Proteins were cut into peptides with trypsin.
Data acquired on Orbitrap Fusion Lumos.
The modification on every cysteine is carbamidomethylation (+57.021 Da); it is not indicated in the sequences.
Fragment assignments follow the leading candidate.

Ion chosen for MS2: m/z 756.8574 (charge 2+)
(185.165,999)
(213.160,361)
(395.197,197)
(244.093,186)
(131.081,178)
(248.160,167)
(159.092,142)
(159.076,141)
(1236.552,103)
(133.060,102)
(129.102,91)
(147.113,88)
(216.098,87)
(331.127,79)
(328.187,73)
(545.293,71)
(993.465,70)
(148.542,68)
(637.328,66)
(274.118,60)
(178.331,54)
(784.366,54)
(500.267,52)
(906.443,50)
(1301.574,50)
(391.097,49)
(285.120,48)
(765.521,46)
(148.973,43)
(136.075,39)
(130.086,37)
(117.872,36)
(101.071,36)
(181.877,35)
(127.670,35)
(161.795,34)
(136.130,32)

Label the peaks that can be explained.
| m/z | ion |
|---|---|
| 147.11 | y1 +K |
| 248.16 | y2 +T |
| 395.20 | y3 +M[Oxidation] |
| 637.33 | y5 +EI |
| 784.37 | y6 +M[Oxidation] |
| 213.16 | b2 +LV |
| 328.19 | b3 +D |
| 129.10 | y1-H2O |
| 130.09 | y1-NH3 |
| 906.44 | y7-CH4SO |
| 993.47 | y8-CH4SO |
| 1236.55 | y10-CH4SO |
| 185.17 | a2 |
| 216.10 | int(QS) |
| 244.09 | int(DQ) |
| 274.12 | int(SW) |
| 331.13 | int(DQS) |
| 101.07 | imm. Q |
| 159.09 | imm. W |

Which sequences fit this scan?
1) LVDQSWM[Oxidation]EIM[Oxidation]TK (0.99)

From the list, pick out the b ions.
b2 and b3.